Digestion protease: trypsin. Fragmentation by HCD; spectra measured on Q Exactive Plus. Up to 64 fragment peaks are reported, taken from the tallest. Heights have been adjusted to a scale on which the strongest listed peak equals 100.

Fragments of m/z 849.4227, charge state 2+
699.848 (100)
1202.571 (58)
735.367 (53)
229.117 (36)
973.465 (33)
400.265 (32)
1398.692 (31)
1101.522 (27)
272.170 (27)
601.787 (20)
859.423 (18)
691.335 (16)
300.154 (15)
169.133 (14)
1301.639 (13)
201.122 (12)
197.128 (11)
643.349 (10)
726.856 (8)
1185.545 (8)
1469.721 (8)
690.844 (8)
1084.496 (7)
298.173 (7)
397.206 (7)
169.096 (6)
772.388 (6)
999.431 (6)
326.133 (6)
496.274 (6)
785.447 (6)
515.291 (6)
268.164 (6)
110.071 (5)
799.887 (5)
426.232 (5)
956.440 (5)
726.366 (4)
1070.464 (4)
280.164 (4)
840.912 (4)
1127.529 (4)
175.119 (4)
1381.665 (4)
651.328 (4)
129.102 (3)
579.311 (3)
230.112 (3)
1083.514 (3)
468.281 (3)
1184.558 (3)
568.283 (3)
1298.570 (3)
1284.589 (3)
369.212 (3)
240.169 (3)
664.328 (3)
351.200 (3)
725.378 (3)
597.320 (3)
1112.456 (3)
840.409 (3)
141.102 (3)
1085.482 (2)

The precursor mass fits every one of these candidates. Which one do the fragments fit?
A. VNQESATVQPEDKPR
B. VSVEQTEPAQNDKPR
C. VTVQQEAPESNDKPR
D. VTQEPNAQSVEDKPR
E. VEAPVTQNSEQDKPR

VEAPVTQNSEQDKPR, option E. Looking at matched b and y ions, we get 6 for A, 6 for B, 7 for C, 7 for D and 25 for E.

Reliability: almost certain
Peak identities: y1 at 175.119 | y2 at 272.170 | y3 at 400.265 | y4 at 515.291 | y5 at 643.349 | y6 at 772.388 | y7 at 859.423 | y8 at 973.465 | y9 at 1101.522 | y10 at 1202.571 | y10++ at 601.787 | y11 at 1301.639 | y11++ at 651.328 | y12 at 1398.692 | y12++ at 699.848 | y13 at 1469.721 | y13++ at 735.367 | y14++ at 799.887 | b2 at 229.117 | b3 at 300.154 | b4 at 397.206 | b5 at 496.274 | b6 at 597.320 | b7 at 725.378 | b12 at 1298.570 | y8-NH3 at 956.440 | y9-H2O at 1083.514 | y9-NH3 at 1084.496 | y10-H2O at 1184.558 | y10-NH3 at 1185.545 | y12-NH3 at 1381.665 | y12-H2O++ at 690.844 | y12-NH3++ at 691.335 | y13-H2O++ at 726.366 | y13-NH3++ at 726.856 | b6-H2O at 579.311 | a2 at 201.122 | a4 at 369.212 | a5 at 468.281 | precursor-H2O++ at 840.409 | precursor-NH3++ at 840.912 | int. AP-CO at 141.102 | int. AP at 169.096 | int. PV-CO at 169.133 | int. PV at 197.128 | int. TQ at 230.112 | int. APV at 268.164 | int. PVT-H2O at 280.164 | int. PVT at 298.173 | int. PVTQ at 426.232